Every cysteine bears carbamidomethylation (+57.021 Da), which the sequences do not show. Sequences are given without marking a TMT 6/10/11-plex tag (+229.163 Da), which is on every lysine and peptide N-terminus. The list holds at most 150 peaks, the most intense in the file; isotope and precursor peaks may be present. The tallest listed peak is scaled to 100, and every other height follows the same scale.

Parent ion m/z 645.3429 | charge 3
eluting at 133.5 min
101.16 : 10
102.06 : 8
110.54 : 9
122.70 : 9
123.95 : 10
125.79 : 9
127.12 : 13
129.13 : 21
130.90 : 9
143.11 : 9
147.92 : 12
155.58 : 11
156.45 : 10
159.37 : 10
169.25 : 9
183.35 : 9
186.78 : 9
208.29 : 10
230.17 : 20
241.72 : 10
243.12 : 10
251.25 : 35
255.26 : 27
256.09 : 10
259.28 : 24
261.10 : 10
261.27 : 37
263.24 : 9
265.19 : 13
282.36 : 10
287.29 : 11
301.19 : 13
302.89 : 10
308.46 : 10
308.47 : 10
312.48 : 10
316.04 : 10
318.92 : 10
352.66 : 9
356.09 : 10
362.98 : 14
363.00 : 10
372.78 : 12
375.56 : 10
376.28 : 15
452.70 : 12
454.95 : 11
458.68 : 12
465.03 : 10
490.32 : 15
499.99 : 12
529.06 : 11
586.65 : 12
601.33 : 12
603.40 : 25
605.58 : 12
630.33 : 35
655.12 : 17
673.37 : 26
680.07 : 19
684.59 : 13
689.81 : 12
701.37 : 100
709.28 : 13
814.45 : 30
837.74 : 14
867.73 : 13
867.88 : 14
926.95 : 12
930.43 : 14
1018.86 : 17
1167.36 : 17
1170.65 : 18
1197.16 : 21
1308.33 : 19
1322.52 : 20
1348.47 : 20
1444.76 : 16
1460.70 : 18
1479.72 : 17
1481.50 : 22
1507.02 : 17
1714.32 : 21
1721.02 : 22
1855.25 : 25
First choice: AEAEALPCMEINK (firm)
Modified residues: only the fixed ones
Chemical formula: C77[13C]8H142N18[15N]2O26S2
Calculated mass: 1933.0055 Da
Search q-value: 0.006
Residues the ladder does not order: A1-E4, P7-E10
Ion assignments:
701.37	b5
630.33	b4
814.45	b6
673.37	a5
603.40	y3
129.13	reporter ion
230.17	tag ion
376.28	y1
490.32	y2
127.12	reporter ion
102.06	imm(E)

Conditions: Material from Mytilus galloprovincialis was analysed. Sample details: run type: fraction series; material: gills; mixed conditions: control, solvent control (acetone) and TDCPP 10 µg/L at 7 and 28 days; extract: high pH reversed-phase peptide fraction; fraction: fraction 3. Protease used: trypsin. Instrument: LTQ Orbitrap Elite.